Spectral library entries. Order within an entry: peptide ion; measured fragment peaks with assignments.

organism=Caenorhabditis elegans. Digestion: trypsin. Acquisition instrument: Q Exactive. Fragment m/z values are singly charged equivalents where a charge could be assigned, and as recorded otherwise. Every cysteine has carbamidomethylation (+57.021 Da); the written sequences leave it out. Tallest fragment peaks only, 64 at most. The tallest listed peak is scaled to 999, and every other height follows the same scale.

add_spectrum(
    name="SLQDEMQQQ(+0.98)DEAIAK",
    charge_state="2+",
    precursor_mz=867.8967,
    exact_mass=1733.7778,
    peak_mz=[152.057, 848.399, 173.128, 256.128, 1200.578, 218.150, 1406.605, 201.123, 1347.640, 1162.529, 962.484, 1218.614, 244.093, 312.048, 373.134, 761.374, 531.314, 519.236, 961.482, 775.380, 1090.546, 649.286, 1031.512, 270.144, 142.061, 331.235, 1202.569, 646.340, 903.442, 1073.494, 262.140, 156.418, 600.342, 1014.461, 248.079, 758.825, 1330.634, 402.268, 1291.575, 174.160, 904.860, 243.133, 487.155, 147.113, 245.077, 195.868],
    ab=[999, 539, 381, 330, 279, 265, 264, 233, 215, 187, 165, 129, 110, 99, 92, 92, 84, 82, 79, 78, 78, 71, 67, 66, 61, 61, 60, 60, 58, 58, 58, 54, 51, 51, 50, 49, 49, 46, 46, 39, 39, 38, 35, 33, 32, 30],
    ann=["", "", "a2", "", "", "y2", "y12", "b2", "", "y10", "", "", "", "", "QDE internal", "", "y5", "", "", "y7", "", "", "y9", "", "", "y3", "", "y6", "y8", "", "", "", "", "y9-NH3", "", "y13-H2O²⁺", "", "y4", "y11", "", "", "", "", "y1", "", ""]
)
How sure: 0.95